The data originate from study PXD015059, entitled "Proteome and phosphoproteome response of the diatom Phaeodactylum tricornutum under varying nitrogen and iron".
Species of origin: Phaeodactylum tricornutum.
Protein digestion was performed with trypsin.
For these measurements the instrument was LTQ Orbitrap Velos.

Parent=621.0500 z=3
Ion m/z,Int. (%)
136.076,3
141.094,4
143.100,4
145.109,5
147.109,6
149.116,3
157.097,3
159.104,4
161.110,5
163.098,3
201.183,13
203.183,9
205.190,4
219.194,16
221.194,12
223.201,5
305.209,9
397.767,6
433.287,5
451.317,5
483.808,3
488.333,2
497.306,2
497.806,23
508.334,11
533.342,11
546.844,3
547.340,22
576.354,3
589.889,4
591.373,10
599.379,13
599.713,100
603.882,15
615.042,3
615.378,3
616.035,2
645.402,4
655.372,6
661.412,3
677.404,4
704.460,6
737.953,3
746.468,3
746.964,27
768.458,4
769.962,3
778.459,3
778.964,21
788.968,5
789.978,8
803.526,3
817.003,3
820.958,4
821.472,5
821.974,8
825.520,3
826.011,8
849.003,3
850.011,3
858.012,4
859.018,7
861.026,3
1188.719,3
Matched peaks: 305.209 whole tag; 397.767 b2++; 433.287 b3++; 451.317 y1; 497.806 b4++; 508.334 y2; 547.340 b5++; 591.373 y3-CH4SO; 599.713 prec-CH4SO+++; 603.882 b6++; 615.042 prec-H2O+++; 615.378 prec-NH3+++; 655.372 y3; 677.404 b7++; 704.460 y4-CH4SO; 768.458 y4; 803.526 y5-CH4SO
Putative IDs:
#1 (itraq8)-GK(itraq8)AEVLM(ox)GK(itraq8) (prob. 0.99)
PTMs: an iTRAQ 8-plex tag on the N-terminus, an iTRAQ 8-plex tag on K2, oxidation on M7 and an iTRAQ 8-plex tag on K9
Chemical formula: C61[13C]21H145N20[15N]3O22S
Calculated mass: 1860.1271 Da
Error: +0.6 ppm
Cleavages seen: 7 of 8
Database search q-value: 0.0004
Order not fixed by the main ion series: G1-K2